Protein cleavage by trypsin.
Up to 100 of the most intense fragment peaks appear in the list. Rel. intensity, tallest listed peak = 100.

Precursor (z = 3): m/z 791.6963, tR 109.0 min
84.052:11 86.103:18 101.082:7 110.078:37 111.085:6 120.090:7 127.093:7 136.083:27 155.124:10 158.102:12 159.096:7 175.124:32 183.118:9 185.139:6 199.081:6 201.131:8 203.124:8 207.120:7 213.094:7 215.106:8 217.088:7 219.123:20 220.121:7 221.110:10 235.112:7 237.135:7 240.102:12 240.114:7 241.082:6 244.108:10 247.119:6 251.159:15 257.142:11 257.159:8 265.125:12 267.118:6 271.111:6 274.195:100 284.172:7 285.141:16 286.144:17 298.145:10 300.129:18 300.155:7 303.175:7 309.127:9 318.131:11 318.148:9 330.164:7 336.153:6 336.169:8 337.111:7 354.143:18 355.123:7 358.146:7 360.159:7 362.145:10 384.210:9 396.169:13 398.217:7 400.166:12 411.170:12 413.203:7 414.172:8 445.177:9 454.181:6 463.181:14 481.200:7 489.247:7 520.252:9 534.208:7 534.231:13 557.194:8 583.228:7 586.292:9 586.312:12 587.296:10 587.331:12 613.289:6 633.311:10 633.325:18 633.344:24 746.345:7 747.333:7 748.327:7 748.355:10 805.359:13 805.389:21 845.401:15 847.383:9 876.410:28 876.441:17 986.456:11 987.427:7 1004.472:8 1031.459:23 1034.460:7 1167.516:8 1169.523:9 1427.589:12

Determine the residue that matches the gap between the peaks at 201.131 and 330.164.
Measured gap 129.033 versus residue mass 129.043: a match to glutamate (E).

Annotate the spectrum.
175.12 = y1; 183.12 = b2-H2O; 201.13 = b2; 257.16 = y2-NH3; 274.20 = y2; 300.13 = int QNG; 318.13 = int SET; 318.15 = int TYA-H2O; 330.16 = b3; 336.15 = int TYA; 360.16 = int DLM; 413.20 = b4-H2O; 520.25 = y4; 633.34 = y5; 748.36 = y6; 805.39 = y7; 876.41 = y8; 986.46 = y9-H2O; 987.43 = y9-NH3; 1004.47 = y9; 1167.52 = y10

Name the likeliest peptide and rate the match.
ISETYAIEQNGYQAGDLMDVR (confidence 0.99)

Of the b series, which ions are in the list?
b2 and b3.